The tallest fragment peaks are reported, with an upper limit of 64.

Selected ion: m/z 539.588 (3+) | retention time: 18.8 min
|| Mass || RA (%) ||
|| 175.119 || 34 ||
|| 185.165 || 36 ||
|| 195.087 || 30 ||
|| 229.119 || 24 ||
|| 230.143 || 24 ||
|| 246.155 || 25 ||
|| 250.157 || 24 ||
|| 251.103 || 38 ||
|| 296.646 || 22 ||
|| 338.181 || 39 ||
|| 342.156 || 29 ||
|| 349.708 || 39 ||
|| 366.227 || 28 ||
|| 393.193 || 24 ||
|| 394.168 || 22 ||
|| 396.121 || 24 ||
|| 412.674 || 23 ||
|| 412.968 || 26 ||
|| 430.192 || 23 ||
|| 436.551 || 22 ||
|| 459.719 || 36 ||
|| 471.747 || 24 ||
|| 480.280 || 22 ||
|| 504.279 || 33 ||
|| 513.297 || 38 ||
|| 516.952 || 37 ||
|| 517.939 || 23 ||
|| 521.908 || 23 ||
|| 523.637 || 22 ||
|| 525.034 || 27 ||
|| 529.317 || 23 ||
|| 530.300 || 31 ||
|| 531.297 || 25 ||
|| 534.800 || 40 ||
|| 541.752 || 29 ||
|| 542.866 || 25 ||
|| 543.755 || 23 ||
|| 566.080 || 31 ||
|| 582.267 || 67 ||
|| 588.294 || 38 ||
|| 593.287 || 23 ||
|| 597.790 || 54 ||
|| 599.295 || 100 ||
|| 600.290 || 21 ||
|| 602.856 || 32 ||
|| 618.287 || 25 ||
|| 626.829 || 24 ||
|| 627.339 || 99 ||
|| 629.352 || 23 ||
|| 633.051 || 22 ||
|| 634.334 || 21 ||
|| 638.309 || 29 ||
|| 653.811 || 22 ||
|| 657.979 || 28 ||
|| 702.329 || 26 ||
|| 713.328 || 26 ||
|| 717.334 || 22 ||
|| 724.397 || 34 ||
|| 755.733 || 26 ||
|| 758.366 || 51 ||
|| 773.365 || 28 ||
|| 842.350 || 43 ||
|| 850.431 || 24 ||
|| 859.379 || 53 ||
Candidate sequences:
1. QGHIYMEMNFTNK[Label:2H(4)] - 80%
Marked peaks:
- 366.23: y3
- 513.30: y4
- 627.34: y5
- 599.30: b5
- 859.38: b7
- 430.19: b7 2+
- 582.27: b5-NH3
- 842.35: b7-NH3

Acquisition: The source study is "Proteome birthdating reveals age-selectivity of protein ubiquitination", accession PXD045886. This sample is of Homo sapiens origin. The study develops proteome birthdating, which barcodes proteins by their time of synthesis with NeuCode isotopic lysine labels, to measure turnover and the age distribution of ubiquitinated proteins in human cells. These two runs are vehicle (DMSO) treated replicates. Recorded for this sample: treatment: vehicle (DMSO). The proteins were cleaved with trypsin. The instrument was Orbitrap Fusion Lumos, and the fragmentation method was HCD.